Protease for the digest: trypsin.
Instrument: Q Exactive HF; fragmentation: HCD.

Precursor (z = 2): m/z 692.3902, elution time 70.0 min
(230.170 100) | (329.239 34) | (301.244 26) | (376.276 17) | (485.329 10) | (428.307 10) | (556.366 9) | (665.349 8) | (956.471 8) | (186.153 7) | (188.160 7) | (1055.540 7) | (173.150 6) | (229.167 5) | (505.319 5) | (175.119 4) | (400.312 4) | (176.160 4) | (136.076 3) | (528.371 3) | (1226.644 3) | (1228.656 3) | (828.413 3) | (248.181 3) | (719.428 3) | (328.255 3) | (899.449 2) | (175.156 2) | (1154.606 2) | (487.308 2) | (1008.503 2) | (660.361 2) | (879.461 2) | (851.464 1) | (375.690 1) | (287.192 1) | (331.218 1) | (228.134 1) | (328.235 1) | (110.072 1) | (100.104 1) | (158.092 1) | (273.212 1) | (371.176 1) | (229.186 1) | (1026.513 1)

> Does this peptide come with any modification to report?
Yes. Modification(s): a TMT 6/10/11-plex tag on the N-terminus, carbamidomethylation on C6 and a TMT 6/10/11-plex tag on K8.

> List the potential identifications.
[TMT6plex]-VVGAYC[Carbamidomethyl]EK[TMT6plex] (prob. 0.99)

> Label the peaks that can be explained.
230.170 -> intact tag, 329.239 -> b1, 301.244 -> a1, 376.276 -> y1, 485.329 -> b3, 428.307 -> b2, 556.366 -> b4, 665.349 -> y3, 956.471 -> y6, 1055.540 -> y7, 505.319 -> y2, 400.312 -> a2, 136.076 -> immonium Y, 528.371 -> a4, 828.413 -> y4, 719.428 -> b5, 899.449 -> y5, 487.308 -> y2-H2O, 1008.503 -> b7, 879.461 -> b6, 851.464 -> a6, 228.134 -> VGA internal

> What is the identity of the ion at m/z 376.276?
m/z 376.276 is due to y1, that is, the last residue (K), charge 1+.

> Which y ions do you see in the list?
y1, y2, y3, y4, y5, y6 and y7.

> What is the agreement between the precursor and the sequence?
The calculated m/z comes out at 692.3890, for an error of +1.8 ppm.